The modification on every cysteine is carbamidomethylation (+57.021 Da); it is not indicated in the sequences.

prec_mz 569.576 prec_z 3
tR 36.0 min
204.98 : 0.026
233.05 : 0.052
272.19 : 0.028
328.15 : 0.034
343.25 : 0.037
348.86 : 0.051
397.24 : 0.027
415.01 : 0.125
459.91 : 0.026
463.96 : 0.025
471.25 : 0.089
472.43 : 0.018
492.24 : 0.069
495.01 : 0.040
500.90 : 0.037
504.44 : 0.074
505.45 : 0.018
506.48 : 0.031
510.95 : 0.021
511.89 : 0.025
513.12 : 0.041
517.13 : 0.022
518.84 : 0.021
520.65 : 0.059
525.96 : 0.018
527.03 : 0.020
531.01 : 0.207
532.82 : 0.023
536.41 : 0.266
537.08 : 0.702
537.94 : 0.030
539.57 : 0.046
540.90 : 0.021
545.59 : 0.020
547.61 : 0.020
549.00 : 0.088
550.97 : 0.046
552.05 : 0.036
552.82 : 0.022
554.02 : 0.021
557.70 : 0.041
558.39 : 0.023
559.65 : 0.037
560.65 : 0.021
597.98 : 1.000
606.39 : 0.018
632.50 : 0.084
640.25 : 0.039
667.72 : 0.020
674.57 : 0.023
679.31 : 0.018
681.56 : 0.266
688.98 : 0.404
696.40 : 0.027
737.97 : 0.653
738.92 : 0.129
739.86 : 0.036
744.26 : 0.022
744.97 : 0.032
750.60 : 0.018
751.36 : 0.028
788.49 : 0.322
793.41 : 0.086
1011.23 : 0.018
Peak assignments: [(272.19, "y2"), (343.25, "y3"), (471.25, "y5"), (696.40, "y7"), (348.86, "y7++"), (597.98, "y11++"), (681.56, "y12++"), (737.97, "y13++"), (788.49, "y14++"), (233.05, "b2"), (513.12, "b4"), (1011.23, "b8"), (632.50, "y12-H3PO4++"), (688.98, "y13-H3PO4++"), (415.01, "b4-H3PO4"), (204.98, "a2"), (549.00, "y11-H3PO4++ or y10++"), (537.08, "parent-H3PO4+++"), (472.43, "y5 M+1")]
First choice: MTLS(ph)PPHS(ph)PQGAAPR - 0.99
Elemental formula: C66H109N21O26P2S | Explained intensity: 68% | Protein: Isoform 2 of Transcriptional-regulating factor 1 (Trerf1, Q8BXJ2-2) | Neutral mass: 1705.706 Da

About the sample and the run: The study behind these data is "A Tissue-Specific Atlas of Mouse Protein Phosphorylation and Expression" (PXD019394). This one is from Mus musculus. Sample conditions: run type: fraction series; material: testis; extract: phosphopeptides, SCX-IMAC enrichment; fraction: 5. Proteolysis: trypsin. Acquisition: CID on LTQ Orbitrap. MS2 resolution: low (0.5 m/z tolerance).